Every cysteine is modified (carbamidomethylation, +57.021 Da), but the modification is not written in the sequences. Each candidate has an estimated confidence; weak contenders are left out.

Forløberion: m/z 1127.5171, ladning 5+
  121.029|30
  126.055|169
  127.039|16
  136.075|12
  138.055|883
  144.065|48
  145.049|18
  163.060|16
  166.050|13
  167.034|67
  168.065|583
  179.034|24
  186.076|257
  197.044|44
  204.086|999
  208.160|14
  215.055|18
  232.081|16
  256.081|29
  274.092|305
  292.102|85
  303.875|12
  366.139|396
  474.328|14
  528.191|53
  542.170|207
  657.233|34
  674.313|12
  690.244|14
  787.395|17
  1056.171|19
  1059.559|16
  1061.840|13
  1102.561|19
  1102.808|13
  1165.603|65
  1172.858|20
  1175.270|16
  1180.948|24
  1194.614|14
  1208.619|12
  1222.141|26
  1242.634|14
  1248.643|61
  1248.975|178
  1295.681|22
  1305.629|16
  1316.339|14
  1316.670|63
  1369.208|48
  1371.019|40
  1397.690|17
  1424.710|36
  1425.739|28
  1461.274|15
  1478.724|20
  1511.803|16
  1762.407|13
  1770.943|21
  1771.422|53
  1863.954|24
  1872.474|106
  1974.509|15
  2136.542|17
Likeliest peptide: YLGNATAIFFLPDEGKLQHLENELTHDIITK plus an N-glycan near 2093 Da; its composition is open
Est. probability: 0.90
Peak labels: 204.086 (HexNAc), 138.055 (HexNAc fragment), 168.065 (HexNAc-2H2O), 366.139 (HexHexNAc), 186.076 (HexNAc-H2O), 1248.975 (Y1(3+) iso1), 1872.474 (Y1(2+)), 1165.603 (y20(2+)), 1248.643 (Y1(3+)), 528.191 (Hex2HexNAc), 144.065 (HexNAc fragment), 1369.208 (y23(2+)), 1425.739 (y12), 1222.141 (y21(2+)), 1180.948 (Y0(3+)), 1295.681 (y22(2+)), 1770.943 (Y0(2+)), 787.395 (b8-NH3), 1511.803 (y26(2+)), 1059.559 (y18(2+)), 1461.274 (y25(2+)), 474.328 (y4), 1194.614 (b11-NH3), 1316.339 (Y2(3+)), 136.075 (immonium Y), 674.313 (b7-NH3)

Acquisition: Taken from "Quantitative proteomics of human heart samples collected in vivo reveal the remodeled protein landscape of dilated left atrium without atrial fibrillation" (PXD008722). Biological source: Homo sapiens. The sample: material: right atrium biopsy; clinical group: mitral valve regurgitation; fraction: 4. The digesting enzyme was trypsin. Data were collected with HCD fragmentation on Q Exactive.